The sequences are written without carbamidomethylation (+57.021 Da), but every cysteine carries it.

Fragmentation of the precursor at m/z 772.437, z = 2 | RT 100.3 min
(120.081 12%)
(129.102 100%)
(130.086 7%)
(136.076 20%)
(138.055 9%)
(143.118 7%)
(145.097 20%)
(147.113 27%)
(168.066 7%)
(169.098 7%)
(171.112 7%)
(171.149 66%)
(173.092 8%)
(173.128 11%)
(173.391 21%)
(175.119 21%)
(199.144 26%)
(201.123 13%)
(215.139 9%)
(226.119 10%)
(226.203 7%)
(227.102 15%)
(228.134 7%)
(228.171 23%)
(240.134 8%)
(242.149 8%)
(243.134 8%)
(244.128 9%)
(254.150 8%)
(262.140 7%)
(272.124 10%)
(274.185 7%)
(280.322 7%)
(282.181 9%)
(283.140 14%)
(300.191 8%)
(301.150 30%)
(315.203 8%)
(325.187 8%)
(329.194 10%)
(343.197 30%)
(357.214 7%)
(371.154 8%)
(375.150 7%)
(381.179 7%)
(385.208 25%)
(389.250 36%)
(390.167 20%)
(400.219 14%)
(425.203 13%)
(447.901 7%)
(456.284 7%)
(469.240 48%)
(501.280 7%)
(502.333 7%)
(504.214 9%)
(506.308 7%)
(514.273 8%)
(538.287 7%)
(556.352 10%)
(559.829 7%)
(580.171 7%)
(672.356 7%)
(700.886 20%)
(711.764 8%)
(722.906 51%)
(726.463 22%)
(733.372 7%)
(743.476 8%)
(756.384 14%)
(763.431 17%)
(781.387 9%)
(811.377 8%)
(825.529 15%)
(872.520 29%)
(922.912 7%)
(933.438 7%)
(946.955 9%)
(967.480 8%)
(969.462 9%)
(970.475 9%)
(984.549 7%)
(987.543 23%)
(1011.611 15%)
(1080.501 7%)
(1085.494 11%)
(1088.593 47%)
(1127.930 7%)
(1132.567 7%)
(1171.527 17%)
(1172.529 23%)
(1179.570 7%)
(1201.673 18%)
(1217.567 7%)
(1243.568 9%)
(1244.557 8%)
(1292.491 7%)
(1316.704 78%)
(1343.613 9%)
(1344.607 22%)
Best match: VKDLTDEQLITLR
Reliability: confident, 99%
PTMs: none
Theoretical neutral mass: 1542.8617 Da
Explained intensity: 28%
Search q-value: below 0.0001
Residues the ladder does not order: Q8-L9, T11-L12
Fragment matches: 1316.70: y11, 722.91: y12 2+, 1088.59: y9, 389.25: y3, 343.20: b3, 872.52: y7, 228.17: b2, 987.54: y8, 175.12: y1, 1201.67: y10, 763.43: precursor-H2O 2+, 315.20: a3, 325.19: b3-H2O, 743.48: y6, 672.36: b6, 357.21: int(KDL), 456.28: b4, 502.33: y4
Likely co-fragmented peptide: VVTASDSTGWIYDK [z=2] - 147.11: y1, 199.14: b2, 262.14: y2, 300.19: b3, 425.20: y3, 538.29: y4, 781.39: y6, 969.46: y8, 1171.53: y10, 1343.61: y12

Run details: Sample details: organism: human gut microbiota; material: fecal microbes (stool). Protein cleavage by trypsin. Fragmentation was carried out by HCD, with Orbitrap Fusion as the instrument.